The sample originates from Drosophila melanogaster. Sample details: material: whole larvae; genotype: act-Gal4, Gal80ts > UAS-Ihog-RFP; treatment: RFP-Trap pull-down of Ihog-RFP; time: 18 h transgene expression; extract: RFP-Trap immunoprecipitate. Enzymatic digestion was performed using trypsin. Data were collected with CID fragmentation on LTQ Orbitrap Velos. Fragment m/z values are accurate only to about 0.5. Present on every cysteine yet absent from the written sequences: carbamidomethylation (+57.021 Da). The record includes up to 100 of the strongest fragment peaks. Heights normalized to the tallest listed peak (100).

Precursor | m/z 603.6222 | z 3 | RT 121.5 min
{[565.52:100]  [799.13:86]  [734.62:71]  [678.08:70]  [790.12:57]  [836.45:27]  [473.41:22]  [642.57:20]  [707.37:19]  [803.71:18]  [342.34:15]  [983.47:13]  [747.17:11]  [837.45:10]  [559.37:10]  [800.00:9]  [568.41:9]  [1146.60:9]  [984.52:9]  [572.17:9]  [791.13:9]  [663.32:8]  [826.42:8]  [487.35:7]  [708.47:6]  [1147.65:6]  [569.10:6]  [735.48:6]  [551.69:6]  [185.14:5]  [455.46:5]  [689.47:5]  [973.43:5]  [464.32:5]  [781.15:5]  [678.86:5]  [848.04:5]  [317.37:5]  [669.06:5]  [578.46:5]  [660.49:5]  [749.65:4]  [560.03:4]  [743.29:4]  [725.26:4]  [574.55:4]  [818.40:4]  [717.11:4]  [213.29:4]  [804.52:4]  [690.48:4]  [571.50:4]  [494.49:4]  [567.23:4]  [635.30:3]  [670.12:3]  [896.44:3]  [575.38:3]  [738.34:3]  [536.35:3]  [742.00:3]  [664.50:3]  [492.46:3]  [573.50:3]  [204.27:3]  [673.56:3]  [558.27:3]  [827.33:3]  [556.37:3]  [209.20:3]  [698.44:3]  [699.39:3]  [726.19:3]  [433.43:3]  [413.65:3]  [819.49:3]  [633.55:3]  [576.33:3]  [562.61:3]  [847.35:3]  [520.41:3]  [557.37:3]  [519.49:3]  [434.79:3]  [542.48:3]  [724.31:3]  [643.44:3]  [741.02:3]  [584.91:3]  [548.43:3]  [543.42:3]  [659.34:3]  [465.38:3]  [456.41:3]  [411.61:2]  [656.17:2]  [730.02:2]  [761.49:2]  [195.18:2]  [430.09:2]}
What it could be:
1. DPELAHYFEENFLGK (prob. 99%)
Mods: none
Precursor error: +1.7 ppm
Intensity explained: 65%
Bond coverage: 12 of 14
Protein match: Ferritin light chain (Fer2LCH, Q9VA83)
Organism: Drosophila melanogaster
Neutral mass: 1807.845 Da
Order not fixed by the main ion series: E10-N11, G14-K15
Annotation: 464.32 y4 | 707.37 y6 | 836.45 y7 | 983.47 y8 | 1146.60 y9 | 642.57 y10 2+ | 678.08 y11 2+ | 734.62 y12 2+ | 799.13 y13 2+ | 565.52 y14 3+ | 342.34 b3 | 663.32 b6 | 826.42 b7 | 973.43 b8 | 747.17 b12 2+ | 803.71 b13 2+ | 790.12 y13-H2O 2+ | 185.14 a2 | 664.50 b6 isotope | 708.47 y6 isotope | 827.33 b7 isotope | 837.45 y7 isotope | 984.52 y8 isotope | 1147.65 y9 isotope